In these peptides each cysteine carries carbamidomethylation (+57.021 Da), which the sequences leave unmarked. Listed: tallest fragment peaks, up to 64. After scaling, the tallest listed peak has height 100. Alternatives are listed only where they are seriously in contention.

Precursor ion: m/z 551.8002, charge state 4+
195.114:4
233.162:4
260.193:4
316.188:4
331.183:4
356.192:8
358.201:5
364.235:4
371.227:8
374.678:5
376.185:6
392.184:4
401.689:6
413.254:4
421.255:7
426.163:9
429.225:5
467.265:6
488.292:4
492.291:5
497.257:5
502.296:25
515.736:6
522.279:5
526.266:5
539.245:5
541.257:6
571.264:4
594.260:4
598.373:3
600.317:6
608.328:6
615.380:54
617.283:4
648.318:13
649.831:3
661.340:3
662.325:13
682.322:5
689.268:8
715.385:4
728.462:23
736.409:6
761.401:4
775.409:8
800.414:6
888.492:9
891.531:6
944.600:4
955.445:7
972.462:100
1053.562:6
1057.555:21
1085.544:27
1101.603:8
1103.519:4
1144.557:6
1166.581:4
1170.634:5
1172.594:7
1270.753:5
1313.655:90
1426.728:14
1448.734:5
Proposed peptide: GLIHANHGGDIIDYLLNQLK
Assignment confidence: confident
Formula: C99H158N28O29 | Error: -1.5 ppm | Source protein: 26S proteasome non-ATPase regulatory subunit 1 (Psmd1, Q3TXS7) | Position in protein: 447-466 | Precursor neutral mass: 2203.172 Da | Order taken from the database: G1-H4, N6-G8, I12-D13, N17-Q18, L19-K20
Peak annotations:
* 972.462 = b10
* 1313.655 = b13
* 615.380 = y5
* 1085.544 = b11
* 502.296 = y4
* 728.462 = y6
* 1057.555 = a11
* 371.227 = y3-NH3
* 356.192 = int. LNQ
* 421.255 = b4
* 800.414 = b8
* 891.531 = y7
* 429.225 = b9^2
* 492.291 = b5
* 364.235 = int. LIH
* 260.193 = y2

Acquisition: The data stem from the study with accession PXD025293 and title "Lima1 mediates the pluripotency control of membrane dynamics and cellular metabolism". The biological source of the sample is Mus musculus. Conditions of this sample: treatment: proximity-dependent biotinylation of Lima1 interactors; extract: anti-biotin antibody enrichment of biotinylated peptides. The enzyme used for digestion was trypsin. Instrument of acquisition: timsTOF Pro. Peaks come from MaxQuant's processed lists, in which most multiply charged fragments are given as 1+.